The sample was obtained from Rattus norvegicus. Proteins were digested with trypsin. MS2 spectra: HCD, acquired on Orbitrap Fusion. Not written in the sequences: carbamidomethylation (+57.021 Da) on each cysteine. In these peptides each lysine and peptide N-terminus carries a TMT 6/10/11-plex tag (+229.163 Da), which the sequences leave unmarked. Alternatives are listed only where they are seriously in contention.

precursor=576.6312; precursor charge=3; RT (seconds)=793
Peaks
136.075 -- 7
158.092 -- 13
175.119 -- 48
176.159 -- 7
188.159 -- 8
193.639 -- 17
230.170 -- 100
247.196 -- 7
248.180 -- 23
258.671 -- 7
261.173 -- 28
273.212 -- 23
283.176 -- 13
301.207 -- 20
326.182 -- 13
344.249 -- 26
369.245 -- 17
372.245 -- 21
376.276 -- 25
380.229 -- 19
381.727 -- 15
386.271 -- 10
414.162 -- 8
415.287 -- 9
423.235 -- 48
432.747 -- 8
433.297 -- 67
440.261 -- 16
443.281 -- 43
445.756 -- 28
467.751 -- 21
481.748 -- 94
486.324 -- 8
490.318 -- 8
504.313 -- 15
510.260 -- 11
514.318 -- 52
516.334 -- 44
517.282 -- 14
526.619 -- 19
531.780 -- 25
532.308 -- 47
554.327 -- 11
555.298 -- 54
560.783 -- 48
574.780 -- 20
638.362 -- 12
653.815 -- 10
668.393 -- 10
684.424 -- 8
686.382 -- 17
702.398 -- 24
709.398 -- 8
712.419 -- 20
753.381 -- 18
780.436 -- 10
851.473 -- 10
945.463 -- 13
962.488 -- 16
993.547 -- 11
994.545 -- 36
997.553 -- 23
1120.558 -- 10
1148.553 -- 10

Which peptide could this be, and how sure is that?
RYPGSGDGEM[+15.9949]GK
Probability correct: 0.99

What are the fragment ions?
{"y1": 376.28, "y2": 433.30, "b1": 386.27, "b1++": 193.64, "b7": 962.49, "b7++": 481.75, "b8++": 510.26, "b9": 1148.55, "b9++": 574.78, "y2-H2O": 415.29, "y3-CH4SO": 516.33, "y5-CH4SO": 702.40, "b2-NH3": 532.31, "b4-NH3": 686.38, "b7-NH3": 945.46, "a9": 1120.56, "precursor-CH4SO+++": 555.30, "internal PGSGD": 414.16, "immonium Y": 136.08, "tag ion": 230.17}

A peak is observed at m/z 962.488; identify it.
Peak m/z 962.488 -> b7: the first 7 residues (RYPGSGD), charge 1+.

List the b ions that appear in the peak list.
b1, b7, b8 and b9.

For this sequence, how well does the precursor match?
The expected m/z is 576.6311, making the error +0.2 ppm.

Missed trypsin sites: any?
The count is 1, after R1.